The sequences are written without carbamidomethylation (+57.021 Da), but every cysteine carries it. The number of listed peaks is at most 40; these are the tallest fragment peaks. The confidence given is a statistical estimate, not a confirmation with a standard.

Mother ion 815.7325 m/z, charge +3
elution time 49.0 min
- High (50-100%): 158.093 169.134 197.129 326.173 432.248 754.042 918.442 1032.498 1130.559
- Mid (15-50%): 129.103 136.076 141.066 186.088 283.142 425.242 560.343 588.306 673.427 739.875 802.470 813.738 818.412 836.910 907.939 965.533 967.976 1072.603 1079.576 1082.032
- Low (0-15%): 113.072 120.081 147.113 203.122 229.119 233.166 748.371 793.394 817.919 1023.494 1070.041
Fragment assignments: 147.113: y(1) +K, 432.248: y(4) +PST, 560.343: y(5) +K, 673.427: y(6) +L, 802.470: y(7) +E, 965.533: y(8) +Y, 1079.576: y(9) +N, 793.394: y(13) 2+, 836.910: y(14) 2+ +S, 918.442: y(15) 2+ +Y, 967.976: y(16) 2+ +V, 1032.498: y(17) 2+ +E, 1082.032: y(18) 2+ +V, 1130.559: y(19) 2+ +P, 754.042: y(19) 3+, 186.088: b(2) +NA, 283.142: b(3) +P, 129.103: y(1)-H2O, 158.093: a(2), 169.134: internal-PV-CO, 197.129: internal-PV, 229.119: internal-VE, 326.173: internal-PVE, 425.242: internal-PVEV, 588.306: internal-PVEVY, 136.076: imm Y
Interpretation: NAPVEVYSYDEVNYELKPSTK [99%]
Modifications: none; Precursor mass error: +0.4 ppm; Intensity explained: 83%; Cleavages seen: 14 of 20; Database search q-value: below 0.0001; Measured neutral mass: 2444.176 Da; Order not shown by the fragments: N1-A2, Y9-V12, P18-T20

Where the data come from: Experimental condition: organism: mouse cecal microbiota; treatment: 100% U-13C glucose labelling; medium: deoxygenated M9 medium with 0.3 g/L sodium thioglycolate; setting: anaerobic incubation. Proteins were digested with trypsin. Spectra from Orbitrap Fusion Lumos, fragmentation method HCD.